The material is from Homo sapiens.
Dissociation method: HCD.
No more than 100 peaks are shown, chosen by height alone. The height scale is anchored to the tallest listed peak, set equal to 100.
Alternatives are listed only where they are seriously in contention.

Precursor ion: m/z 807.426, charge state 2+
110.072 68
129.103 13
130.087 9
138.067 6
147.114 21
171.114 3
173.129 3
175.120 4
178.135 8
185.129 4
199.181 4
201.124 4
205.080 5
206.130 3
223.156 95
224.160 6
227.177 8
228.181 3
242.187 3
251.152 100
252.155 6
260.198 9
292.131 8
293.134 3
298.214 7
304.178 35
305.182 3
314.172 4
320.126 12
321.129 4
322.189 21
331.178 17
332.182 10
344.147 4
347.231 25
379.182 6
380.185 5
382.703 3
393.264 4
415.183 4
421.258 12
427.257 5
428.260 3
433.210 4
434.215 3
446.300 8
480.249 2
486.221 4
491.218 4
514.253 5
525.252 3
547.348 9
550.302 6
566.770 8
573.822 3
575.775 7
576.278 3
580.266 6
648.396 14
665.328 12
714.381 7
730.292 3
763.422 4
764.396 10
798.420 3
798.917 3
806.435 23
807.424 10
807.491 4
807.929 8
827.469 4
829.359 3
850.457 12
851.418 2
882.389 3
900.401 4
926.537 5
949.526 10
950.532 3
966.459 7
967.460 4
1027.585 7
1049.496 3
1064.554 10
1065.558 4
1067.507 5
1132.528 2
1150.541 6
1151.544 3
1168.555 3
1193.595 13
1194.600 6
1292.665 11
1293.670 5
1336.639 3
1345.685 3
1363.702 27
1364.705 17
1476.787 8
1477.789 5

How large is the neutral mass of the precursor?
Result 1612.837 Da; calc: (m/z − 1.00728) × 2.

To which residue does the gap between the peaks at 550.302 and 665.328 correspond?
Difference 115.026, in line with aspartate (D) (residue mass 115.027).

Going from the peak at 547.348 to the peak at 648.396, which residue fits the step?
The residue mass of threonine (T) is 101.048, which matches the gap of 101.048.

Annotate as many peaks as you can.
y(1) +K = 147.114, y(2) +L = 260.198, y(3) +S = 347.231, y(4) +V = 446.300, y(5) +T = 547.348, y(6) +T = 648.396, y(7) +D = 763.422, y(8) +S = 850.457, y(9) +V = 949.526, y(10) +D = 1064.554, y(11) +E = 1193.595, y(12) +V = 1292.665, y(13) +A = 1363.702, y(14) +L = 1476.787, b(2) +HL = 251.152, b(3) +A = 322.189, b(4) +V = 421.258, b(5) +E = 550.302, b(6) +D = 665.328, b(7) +V = 764.396, b(7)(2+) = 382.703, b(9) +SD = 966.459, b(10) +T = 1067.507, b(11) +T = 1168.555, y(1)-H2O = 129.103, y(1)-NH3 = 130.087, y(2)-H2O = 242.187, y(13)-H2O = 1345.685, b(3)-H2O = 304.178, b(10)-H2O = 1049.496, b(10)-H2O(2+) = 525.252, b(11)-H2O = 1150.541, b(11)-H2O(2+) = 575.775, b(13)-H2O = 1336.639, a(2) = 223.156, a(4) = 393.264, prec-H2O(2+) = 798.420, prec-NH3(2+) = 798.917, prec(2+) = 807.424, int(AV) = 171.114, int(TV-CO) = 173.129, int(LA) = 185.129, int(TV) = 201.124, int(VED) = 344.147, int(AVED) = 415.183, imm. H = 110.072, a(2) M+1 = 224.160, b(2) M+1 = 252.155, b(3)-H2O M+1 = 305.182, b(11)-H2O(2+) M+1 = 576.278, prec(2+) M+1 = 807.929, y(9) M+1 = 950.532, b(9) M+1 = 967.460, y(10) M+1 = 1065.558, b(11)-H2O M+1 = 1151.544, y(11) M+1 = 1194.600, y(12) M+1 = 1293.670, y(13) M+1 = 1364.705, y(14) M+1 = 1477.789

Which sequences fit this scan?
HLAVEDVSDTTVSLK
Assignment confidence: 0.99

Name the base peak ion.
m/z 251.152 corresponds to b(2), i.e. the first 2 residues (HL), charge 1+.

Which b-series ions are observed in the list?
b2, b3, b4, b5, b6, b7, b9, b10 and b11.

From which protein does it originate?
Myosin-binding protein C, cardiac-type (MYBPC3, Q14896), residues 875 to 889.

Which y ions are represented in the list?
y1, y2, y3, y4, y5, y6, y7, y8, y9, y10, y11, y12, y13 and y14.